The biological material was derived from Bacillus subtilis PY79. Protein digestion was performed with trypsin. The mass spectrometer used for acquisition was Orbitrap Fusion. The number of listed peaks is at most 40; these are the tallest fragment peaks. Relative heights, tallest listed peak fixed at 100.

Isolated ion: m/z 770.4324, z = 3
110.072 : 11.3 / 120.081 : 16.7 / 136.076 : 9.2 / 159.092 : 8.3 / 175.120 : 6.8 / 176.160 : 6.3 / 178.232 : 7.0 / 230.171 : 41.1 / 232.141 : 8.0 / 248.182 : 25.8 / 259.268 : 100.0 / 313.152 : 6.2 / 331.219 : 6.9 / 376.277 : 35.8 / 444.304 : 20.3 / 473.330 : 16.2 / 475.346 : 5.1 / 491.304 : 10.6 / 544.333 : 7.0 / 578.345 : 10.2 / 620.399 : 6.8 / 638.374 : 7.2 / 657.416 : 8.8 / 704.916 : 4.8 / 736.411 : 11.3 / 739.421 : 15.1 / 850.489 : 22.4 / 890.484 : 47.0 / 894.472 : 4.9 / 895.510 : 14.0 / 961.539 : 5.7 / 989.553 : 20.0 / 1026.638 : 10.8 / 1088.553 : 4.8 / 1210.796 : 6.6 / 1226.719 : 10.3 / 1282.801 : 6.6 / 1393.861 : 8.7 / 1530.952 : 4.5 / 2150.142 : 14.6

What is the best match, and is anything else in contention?
(tmt)-TIPFSDVPTNLGVTFDK(tmt), confident, 99%

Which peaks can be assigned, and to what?
890.484	b6
230.171	whole tag
376.277	y1
444.304	b2
989.553	b7
120.081	imm(F)
739.421	y4
895.510	y6
491.304	y2
638.374	y3
331.219	b1
313.152	internal PTN